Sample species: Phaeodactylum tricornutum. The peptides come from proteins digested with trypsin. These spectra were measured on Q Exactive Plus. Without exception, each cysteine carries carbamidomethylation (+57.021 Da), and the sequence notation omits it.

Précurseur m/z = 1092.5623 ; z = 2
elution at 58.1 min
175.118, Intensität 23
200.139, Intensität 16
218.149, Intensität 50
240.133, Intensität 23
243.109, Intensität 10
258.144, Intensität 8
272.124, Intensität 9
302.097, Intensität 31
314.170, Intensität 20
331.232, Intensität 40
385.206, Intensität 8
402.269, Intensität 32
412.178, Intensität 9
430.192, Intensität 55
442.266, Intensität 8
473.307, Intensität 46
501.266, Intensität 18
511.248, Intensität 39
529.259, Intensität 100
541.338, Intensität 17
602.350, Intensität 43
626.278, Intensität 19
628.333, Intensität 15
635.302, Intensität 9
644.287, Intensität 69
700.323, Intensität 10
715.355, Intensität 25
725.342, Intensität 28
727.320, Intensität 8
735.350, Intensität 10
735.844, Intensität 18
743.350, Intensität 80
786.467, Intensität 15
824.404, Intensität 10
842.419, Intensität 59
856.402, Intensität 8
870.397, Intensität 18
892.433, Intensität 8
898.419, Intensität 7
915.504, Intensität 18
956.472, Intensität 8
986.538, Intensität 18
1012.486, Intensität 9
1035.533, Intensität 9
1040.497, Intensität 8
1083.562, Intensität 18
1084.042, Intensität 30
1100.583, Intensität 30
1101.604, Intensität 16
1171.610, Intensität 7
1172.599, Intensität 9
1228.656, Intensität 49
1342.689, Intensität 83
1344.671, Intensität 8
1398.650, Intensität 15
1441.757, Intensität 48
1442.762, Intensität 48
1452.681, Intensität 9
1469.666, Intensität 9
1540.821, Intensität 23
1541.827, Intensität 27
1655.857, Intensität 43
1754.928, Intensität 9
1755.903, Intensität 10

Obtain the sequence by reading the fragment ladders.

With m/z 1092.5623 and charge 2+, the precursor has a neutral mass of 2183.110 Da.

From a start of water plus a proton (19.018), the y ions read from the C-terminal end:
y2 218.149: +199.131 = perhaps A + K (order unknown)
y3 331.232: +113.083 = L/I
y4 402.269: +71.037 = A
y5 473.307: +71.038 = A
y6 602.350: +129.043 = E
y8 786.467: +184.117 = perhaps A + L/I (order unknown)
y9 915.504: +129.037 = E
y10 986.538: +71.034 = A
y11 1100.583: +114.045 = N
y12 1171.610: +71.027 = A
y14 1342.689: +171.079 = perhaps G + N (order unknown)
y15 1441.757: +99.068 = V
y16 1540.821: +99.064 = V
y17 1655.857: +115.036 = D
y18 1754.928: +99.071 = V
The whole peptide (MH+) lies 429.19 above the last y ion, matching an unread stretch

b series (read from the N-terminus; start 1.007, a proton):
b(n) 302.097: +301.090 = perhaps D + W (order unknown)
b(n) 430.192: +128.095 = K
b(n) 529.259: +99.067 = V
b(n) 644.287: +115.028 = D
b(n) 743.350: +99.063 = V
b(n) 842.419: +99.069 = V
b(n) 956.472: +114.053 = N
b(n) 1398.650: +442.178 = an unread stretch

From b 956.472, y 1171.610 and the neutral mass: 57.04 = G

Sequence with mass gaps: (301.090 Da)KVDVVNGANAE(184.117 Da)EAAL(199.131 Da). L = Leu or Ile.

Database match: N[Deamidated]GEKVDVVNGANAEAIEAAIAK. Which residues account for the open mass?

Gap 301.090 -> N[Deamidated]GE (301.091)
Gap 184.117 -> AI (184.121)
Gap 199.131 -> AK (199.132)
The whole peptide comes to 2183.107 Da, against 2183.110 measured.

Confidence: very likely
Annotation: b5 (529.259); y14 (1342.689); b7 (743.350); b6 (644.287); b8 (842.419); b4 (430.192); y2 (218.149); y13 (1228.656); y15 (1441.757); y15 isotope (1442.762); y5 (473.307); y6 (602.350); y17 (1655.857); y3 (331.232); b5-H2O (511.248); y4 (402.269); b3 (302.097); prec-NH3 2+ (1084.042); y11 (1100.583); b7-H2O (725.342); y16 isotope (1541.827); a7 (715.355); y16 (1540.821); int EK-H2O (240.133); int VDV (314.170); b6-H2O (626.278); prec-H2O 2+ (1083.562); a5 (501.266); y10 (986.538); y9 (915.504); y2-H2O (200.139); y8 (786.467); b14 (1398.650); b8-H2O (824.404); int NGA (243.109); b15 2+ (735.350); b15 (1469.666); b4-H2O (412.178); y18 (1754.928); b13 2+ (635.302); b15-NH3 (1452.681); int AEA (272.124); b9 (956.472); int AEAI (385.206); b17 2+ (856.402); int EK (258.144); int KVDV (442.266); y12 (1171.610)